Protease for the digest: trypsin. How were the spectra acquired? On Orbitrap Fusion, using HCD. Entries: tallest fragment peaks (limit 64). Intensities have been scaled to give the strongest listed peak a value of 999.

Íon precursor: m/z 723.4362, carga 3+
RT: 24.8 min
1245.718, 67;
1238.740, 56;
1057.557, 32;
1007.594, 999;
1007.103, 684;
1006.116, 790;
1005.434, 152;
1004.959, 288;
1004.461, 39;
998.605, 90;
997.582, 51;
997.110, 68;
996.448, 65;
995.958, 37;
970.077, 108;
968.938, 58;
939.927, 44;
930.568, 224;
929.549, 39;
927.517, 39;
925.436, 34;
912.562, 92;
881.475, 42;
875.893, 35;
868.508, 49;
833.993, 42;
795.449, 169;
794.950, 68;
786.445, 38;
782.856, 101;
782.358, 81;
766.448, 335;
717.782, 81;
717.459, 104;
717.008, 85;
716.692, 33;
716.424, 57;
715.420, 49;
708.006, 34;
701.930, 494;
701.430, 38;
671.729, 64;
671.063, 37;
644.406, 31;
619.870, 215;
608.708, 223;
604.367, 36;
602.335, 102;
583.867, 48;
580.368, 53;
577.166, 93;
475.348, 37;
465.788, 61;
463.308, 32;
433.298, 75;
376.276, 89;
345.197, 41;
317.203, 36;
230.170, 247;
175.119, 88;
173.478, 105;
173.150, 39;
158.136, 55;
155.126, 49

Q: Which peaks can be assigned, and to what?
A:
ion	m/z
b6^2	701.93
y4	766.45
cleaved tag	230.17
b4	930.57
y9^3	608.71
y6^2	619.87
y9^2	912.56
y1	376.28
y2	433.30
b4^2	465.79
y6	1238.74
y3	580.37
b8^2	868.51
y5	881.48
b1	345.20
a1	317.20

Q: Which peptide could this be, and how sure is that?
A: [TMT6plex]-DLK[TMT6plex]DK[TMT6plex]DWFGK[TMT6plex]
Match probability: 0.99